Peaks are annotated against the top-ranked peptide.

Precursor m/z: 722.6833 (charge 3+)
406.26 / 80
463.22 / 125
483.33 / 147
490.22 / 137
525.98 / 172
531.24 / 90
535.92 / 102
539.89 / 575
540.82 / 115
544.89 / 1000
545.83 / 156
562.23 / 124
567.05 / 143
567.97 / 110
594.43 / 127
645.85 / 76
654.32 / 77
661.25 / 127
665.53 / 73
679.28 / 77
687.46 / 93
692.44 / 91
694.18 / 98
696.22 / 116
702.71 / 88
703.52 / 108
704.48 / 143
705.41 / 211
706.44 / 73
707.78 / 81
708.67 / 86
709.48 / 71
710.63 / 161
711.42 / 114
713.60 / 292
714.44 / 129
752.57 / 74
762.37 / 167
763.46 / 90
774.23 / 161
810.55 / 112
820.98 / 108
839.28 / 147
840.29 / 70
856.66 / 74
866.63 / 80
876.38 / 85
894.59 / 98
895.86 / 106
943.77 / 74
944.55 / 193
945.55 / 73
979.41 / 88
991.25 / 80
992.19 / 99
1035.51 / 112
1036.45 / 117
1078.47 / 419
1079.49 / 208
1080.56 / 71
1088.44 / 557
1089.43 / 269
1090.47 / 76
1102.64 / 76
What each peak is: 762.37 (y6) | 876.38 (y7 +N) | 991.25 (y8 +D) | 1088.44 (y9 +P) | 544.89 (y9^2) | 594.43 (y10^2 +V) | 708.67 (y12^2 +LD) | 820.98 (y14^2 +PQ) | 979.41 (b8) | 490.22 (b8^2) | 1078.47 (b9 +V) | 539.89 (b9^2) | 645.85 (b11^2 +PD) | 702.71 (b12^2 +N) | 866.63 (b15^2 +PDD) | 763.46 (y6 iso1) | 1079.49 (b9 iso1) | 1089.43 (y9 iso1)
Putative IDs:
1. TC(+71.04)HLPQLDVPDNPDDLFR, fair
Neutral mass: 2165.028 Da

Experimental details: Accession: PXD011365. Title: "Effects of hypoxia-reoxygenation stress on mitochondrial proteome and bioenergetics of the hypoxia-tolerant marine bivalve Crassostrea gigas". Sample: Magallana gigas. Sample conditions: material: gill mitochondria; extract: phosphoprotein-enriched mitochondrial proteins. Digestion enzyme: trypsin. The fragment scans are low resolution (about ±0.5 m/z).